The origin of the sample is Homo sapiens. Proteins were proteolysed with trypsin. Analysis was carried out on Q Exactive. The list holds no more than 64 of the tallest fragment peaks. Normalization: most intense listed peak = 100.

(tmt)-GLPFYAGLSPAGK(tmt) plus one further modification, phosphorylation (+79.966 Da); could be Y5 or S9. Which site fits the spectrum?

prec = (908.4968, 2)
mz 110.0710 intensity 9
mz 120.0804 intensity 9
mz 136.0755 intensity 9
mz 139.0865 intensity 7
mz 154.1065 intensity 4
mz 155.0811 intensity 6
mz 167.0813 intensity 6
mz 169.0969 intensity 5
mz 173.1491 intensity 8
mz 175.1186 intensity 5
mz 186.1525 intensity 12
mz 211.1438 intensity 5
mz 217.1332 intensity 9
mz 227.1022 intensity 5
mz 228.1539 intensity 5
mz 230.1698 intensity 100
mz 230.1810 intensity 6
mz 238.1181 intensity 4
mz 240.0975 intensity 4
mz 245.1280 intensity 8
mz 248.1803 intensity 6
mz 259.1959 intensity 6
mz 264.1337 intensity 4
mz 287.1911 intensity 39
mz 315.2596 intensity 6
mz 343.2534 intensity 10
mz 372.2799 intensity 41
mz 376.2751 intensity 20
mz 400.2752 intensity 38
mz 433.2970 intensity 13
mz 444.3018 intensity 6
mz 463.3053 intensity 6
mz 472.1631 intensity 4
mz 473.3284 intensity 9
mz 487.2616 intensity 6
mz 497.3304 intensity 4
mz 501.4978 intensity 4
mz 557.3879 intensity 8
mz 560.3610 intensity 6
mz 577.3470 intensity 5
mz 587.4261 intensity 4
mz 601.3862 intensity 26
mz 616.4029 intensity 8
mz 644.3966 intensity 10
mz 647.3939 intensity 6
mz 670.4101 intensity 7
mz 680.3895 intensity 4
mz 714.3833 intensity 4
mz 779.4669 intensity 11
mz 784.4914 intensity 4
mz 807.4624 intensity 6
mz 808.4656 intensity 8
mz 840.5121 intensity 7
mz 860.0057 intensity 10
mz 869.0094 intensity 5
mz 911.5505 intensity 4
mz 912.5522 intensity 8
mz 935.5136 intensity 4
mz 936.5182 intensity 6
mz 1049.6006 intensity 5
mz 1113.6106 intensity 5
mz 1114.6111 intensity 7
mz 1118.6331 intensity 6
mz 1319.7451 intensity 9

There is a fit between b5 at 807.4624 and b7 at 935.5136 and S9, and none between b5 at 807.4624 and b7 at 935.5136 and Y5. The modification sits at S9, so the peptide is (tmt)-GLPFYAGLS(ph)PAGK(tmt).

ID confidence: 99%
Interpreted peaks:
- 376.2751: y1
- 433.2970: y2
- 601.3862: y4
- 287.1911: b1
- 400.2752: b2
- 497.3304: b3
- 644.3966: b4
- 807.4624: b5
- 935.5136: b7
- 670.4101: y5-H3PO4
- 840.5121: y7-H3PO4
- 911.5505: y8-H3PO4
- 259.1959: a1
- 372.2799: a2
- 616.4029: a4
- 779.4669: a5
- 120.0804: immonium F
- 136.0755: immonium Y
- 230.1698: whole tag